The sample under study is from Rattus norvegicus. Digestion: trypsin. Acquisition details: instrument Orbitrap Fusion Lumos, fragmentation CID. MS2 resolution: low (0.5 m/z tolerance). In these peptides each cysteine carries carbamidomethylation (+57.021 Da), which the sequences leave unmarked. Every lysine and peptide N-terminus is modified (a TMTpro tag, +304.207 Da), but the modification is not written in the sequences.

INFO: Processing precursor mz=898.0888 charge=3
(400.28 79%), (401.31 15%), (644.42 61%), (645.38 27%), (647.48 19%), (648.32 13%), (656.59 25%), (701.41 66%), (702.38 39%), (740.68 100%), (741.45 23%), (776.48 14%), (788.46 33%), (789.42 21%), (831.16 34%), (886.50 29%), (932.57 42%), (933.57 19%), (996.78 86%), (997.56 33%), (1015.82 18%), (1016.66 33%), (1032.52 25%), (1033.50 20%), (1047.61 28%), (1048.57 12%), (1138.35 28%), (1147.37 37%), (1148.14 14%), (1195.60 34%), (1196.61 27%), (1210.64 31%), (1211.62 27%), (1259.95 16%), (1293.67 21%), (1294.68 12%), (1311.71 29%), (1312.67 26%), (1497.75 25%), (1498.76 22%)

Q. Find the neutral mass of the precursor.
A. (m/z − 1.00728) × 3 = 2691.245 Da.

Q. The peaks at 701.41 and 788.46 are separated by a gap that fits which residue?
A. Subtraction gives 87.05, which matches the residue mass of serine (S) (87.03).

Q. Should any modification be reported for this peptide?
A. No, there is none to report.

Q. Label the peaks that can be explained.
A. 400.28 y3 +PQR, 644.42 y5 +PF, 701.41 y6 +G, 788.46 y7 +S, 1032.52 y9 +ED, 776.48 b4, 932.57 b6 +GV, 1047.61 b7 +D, 1210.64 b8 +Y, 1311.71 b9 +T, 656.59 b9^2, 1497.75 b10 +W, 831.16 b11^2 +Y, 996.78 b14^2 +EDS, 1147.37 b17^2 +GPF, 1259.95 b19^2 +PQ, 1293.67 b9-H2O, 740.68 b10-H2O^2, 1138.35 b17-H2O^2, 886.50 y8-NH3 or b12-H2O^2, 1195.60 y10 or b18^2, 401.31 y3 M+1, 645.38 y5 M+1, 702.38 y6 M+1, 789.42 y7 M+1, 933.57 b6 M+1, 1033.50 y9 M+1, 1048.57 b7 M+1, 1211.62 b8 M+1, 1312.67 b9 M+1, 1498.76 b10 M+1

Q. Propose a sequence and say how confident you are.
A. {"VEDQGVDYTWYEDSGPFPQR": "very high, 99%"}